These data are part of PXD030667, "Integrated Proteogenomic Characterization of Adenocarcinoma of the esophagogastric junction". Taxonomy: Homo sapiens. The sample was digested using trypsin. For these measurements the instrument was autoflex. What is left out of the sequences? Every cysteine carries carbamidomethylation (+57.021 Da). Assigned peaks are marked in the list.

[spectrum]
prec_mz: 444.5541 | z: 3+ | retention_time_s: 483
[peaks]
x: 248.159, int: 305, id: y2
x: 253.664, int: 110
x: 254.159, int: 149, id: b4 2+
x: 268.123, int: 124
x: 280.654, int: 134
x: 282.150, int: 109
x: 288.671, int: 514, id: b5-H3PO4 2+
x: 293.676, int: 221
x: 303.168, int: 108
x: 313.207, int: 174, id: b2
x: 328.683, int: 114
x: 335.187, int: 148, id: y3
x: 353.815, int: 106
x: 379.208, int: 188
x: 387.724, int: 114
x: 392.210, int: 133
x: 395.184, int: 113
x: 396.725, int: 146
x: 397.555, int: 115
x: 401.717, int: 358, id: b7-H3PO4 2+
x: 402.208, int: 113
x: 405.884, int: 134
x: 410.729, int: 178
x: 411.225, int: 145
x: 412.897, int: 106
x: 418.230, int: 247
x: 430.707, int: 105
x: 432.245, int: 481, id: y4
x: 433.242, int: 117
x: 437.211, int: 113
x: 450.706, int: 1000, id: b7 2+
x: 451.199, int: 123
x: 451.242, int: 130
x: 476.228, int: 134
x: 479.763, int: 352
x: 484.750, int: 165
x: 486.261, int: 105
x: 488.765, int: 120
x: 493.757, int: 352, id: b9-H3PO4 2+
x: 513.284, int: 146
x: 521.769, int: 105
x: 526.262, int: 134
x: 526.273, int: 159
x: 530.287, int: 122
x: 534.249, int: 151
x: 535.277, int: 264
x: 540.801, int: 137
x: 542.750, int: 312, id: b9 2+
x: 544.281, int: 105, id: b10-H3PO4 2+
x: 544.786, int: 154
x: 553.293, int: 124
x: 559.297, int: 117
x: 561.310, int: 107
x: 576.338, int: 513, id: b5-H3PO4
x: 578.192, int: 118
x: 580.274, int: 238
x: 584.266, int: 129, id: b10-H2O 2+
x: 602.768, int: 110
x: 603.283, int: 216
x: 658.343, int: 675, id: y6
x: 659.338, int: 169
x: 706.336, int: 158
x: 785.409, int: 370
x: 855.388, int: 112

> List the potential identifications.
RRPPS(ph)PEPSTK, 0.99

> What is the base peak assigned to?
For m/z 450.706, the assignment is b7 2+: the first 7 residues (RRPPSPE), charge 2+.

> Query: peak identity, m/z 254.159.
The m/z 254.159 peak is b4 2+, meaning the first 4 residues (RRPP), charge 2+.

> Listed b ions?
b2, b4, b7 and b9.